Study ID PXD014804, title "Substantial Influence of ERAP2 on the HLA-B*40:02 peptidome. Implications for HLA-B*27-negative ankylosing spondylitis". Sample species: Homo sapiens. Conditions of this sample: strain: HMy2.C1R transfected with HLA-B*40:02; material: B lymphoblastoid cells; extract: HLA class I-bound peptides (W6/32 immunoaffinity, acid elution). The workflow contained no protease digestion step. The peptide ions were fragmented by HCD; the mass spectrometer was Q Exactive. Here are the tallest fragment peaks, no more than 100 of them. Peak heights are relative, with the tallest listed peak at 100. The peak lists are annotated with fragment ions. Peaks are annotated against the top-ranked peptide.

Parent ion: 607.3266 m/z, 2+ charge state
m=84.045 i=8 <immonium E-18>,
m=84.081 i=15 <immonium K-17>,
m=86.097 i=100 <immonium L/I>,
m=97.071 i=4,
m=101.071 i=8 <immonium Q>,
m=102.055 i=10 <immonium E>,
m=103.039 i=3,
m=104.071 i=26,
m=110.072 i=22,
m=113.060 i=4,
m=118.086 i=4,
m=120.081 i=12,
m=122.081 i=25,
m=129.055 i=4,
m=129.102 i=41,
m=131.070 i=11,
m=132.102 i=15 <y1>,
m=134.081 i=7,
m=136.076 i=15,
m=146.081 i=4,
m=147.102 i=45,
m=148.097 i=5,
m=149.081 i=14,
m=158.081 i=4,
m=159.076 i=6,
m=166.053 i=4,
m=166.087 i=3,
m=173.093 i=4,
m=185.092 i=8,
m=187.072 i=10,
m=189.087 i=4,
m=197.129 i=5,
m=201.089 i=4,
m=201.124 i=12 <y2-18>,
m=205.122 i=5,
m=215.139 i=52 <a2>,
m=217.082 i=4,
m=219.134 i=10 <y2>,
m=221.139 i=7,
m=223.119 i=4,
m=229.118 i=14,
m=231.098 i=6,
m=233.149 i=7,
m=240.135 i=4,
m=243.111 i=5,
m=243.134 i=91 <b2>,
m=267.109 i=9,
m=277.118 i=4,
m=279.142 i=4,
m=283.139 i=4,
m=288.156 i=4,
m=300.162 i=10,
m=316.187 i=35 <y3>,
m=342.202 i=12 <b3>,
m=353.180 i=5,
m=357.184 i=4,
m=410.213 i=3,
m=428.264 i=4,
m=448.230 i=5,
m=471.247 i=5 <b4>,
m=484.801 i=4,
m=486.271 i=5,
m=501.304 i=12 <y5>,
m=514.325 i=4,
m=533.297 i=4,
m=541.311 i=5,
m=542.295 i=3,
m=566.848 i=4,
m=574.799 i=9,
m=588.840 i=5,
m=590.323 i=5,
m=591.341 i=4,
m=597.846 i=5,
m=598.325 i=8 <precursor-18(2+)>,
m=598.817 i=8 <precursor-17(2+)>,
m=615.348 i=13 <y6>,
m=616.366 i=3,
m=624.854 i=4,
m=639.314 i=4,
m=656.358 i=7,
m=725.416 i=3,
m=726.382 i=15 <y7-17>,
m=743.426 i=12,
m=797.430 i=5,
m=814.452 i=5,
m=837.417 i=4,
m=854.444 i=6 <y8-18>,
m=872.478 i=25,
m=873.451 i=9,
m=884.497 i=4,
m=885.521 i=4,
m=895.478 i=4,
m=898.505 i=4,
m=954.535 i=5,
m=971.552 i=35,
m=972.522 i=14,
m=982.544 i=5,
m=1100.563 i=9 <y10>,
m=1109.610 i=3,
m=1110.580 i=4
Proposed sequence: IEVEQNGKPSL (0.99)
PTMs: none; Formula: C52H88N14O19; Bond coverage: 9 of 10; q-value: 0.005; From protein: Dual E2 ubiquitin-conjugating enzyme/E3 ubiquitin-protein ligase BIRC6 (BIRC6, Q9NR09); Taxon: Homo sapiens